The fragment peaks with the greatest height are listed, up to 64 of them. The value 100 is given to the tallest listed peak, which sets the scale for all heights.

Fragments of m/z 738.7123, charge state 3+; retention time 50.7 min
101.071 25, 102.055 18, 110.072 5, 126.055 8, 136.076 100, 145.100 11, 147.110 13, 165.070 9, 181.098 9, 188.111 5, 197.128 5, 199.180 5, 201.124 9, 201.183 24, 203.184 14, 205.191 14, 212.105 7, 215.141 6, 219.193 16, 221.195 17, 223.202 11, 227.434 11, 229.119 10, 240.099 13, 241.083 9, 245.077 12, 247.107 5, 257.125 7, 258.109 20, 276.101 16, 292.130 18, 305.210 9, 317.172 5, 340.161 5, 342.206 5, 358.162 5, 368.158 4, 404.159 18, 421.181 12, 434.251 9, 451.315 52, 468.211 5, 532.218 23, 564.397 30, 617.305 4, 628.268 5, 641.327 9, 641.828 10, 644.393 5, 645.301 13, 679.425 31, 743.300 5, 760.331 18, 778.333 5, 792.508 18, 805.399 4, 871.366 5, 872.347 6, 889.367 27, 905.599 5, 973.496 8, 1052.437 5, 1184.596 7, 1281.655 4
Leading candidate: M(+15.99)QQQLDEYQELLDIK(+304.21), 99%
Modifications: oxidation on M1 and an iTRAQ 8-plex tag on K15; Mass error: -1.9 ppm; Matched intensity: 65%
Assigned peaks:
101.071 25 [immonium Q], 102.055 18 [immonium E], 110.072 5 [?], 126.055 8 [?], 136.076 100 [immonium Y], 145.100 11 [?], 147.110 13 [?], 165.070 9 [?], 181.098 9 [?], 188.111 5 [?], 197.128 5 [?], 199.180 5 [?], 201.124 9 [LD-CO internal], 201.183 24 [?], 203.184 14 [?], 205.191 14 [?], 212.105 7 [b2-CH4SO+], 215.141 6 [?], 219.193 16 [?], 221.195 17 [?], 223.202 11 [?], 227.434 11 [?], 229.119 10 [LD internal], 240.099 13 [QE-H2O internal], 241.083 9 [?], 245.077 12 [DE internal], 247.107 5 [?], 257.125 7 [QQ internal], 258.109 20 [QE internal], 276.101 16 [b2+], 292.130 18 [YQ internal], 305.210 9 [tag ion], 317.172 5 [?], 340.161 5 [b3-CH4SO+], 342.206 5 [?], 358.162 5 [LDE internal], 368.158 4 [?], 404.159 18 [b3+], 421.181 12 [?], 434.251 9 [?], 451.315 52 [y1+], 468.211 5 [?], 532.218 23 [b4+], 564.397 30 [y2+], 617.305 4 [a5+], 628.268 5 [b5-NH3+], 641.327 9 [?], 641.828 10 [?], 644.393 5 [?], 645.301 13 [b5+], 679.425 31 [y3+], 743.300 5 [b6-NH3+], 760.331 18 [b6+], 778.333 5 [?], 792.508 18 [y4+], 805.399 4 [?], 871.366 5 [b7-H2O+], 872.347 6 [b7-NH3+], 889.367 27 [b7+], 905.599 5 [y5+], 973.496 8 [?], 1052.437 5 [b8+], 1184.596 7 [?], 1281.655 4 [?]

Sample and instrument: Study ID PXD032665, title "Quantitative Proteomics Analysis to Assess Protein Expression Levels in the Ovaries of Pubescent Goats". The sample under study is from Capra hircus. Sample details: strain: Anhui white goat; material: ovary; itraq mix: prepubertal and pubertal ovaries. The proteins were cleaved with trypsin. The instrument used was Q Exactive HF.